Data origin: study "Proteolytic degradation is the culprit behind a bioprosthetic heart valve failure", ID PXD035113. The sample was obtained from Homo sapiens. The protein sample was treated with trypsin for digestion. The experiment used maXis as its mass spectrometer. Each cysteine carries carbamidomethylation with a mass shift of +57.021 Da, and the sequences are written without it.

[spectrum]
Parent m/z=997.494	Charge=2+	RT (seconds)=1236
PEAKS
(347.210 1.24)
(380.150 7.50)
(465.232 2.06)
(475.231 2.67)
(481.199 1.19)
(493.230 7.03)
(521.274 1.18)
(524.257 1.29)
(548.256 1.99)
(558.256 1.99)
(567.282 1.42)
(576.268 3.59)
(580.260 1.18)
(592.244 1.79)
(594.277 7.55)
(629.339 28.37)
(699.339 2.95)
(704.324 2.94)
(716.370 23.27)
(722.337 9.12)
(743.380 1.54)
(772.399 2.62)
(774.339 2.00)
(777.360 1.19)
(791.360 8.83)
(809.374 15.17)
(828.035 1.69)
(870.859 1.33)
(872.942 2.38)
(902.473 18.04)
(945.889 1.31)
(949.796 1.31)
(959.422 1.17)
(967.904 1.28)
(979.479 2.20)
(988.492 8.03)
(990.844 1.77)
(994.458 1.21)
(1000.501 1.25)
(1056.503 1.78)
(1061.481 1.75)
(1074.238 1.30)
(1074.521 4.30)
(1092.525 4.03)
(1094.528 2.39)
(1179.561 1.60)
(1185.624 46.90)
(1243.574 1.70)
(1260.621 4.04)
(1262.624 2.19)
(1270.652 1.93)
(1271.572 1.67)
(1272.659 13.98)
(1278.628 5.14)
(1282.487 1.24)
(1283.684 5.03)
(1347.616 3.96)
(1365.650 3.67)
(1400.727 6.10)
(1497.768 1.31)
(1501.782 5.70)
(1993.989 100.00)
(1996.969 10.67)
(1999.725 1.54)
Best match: SYELTQSPSVSVSPGQTAR
Confidence: medium
Competing matches: none
Explained peaks: {"347.210": "y3+", "380.150": "b3+", "493.230": "b4+", "576.268": "b5-H2O+", "594.277": "b5+", "629.339": "y6+", "699.339": "y7-NH3+", "704.324": "b6-H2O+", "716.370": "y7+", "722.337": "b6+", "791.360": "b7-H2O+", "809.374": "b7+", "902.473": "y9+", "988.492": "parent-H2O++", "1074.521": "b10-H2O+", "1092.525": "b10+", "1179.561": "b11+", "1185.624": "y12+", "1260.621": "b12-H2O+", "1272.659": "y13+", "1278.628": "b12+", "1365.650": "b13+", "1400.727": "y14+", "1501.782": "y15+", "1993.989": "parent+"}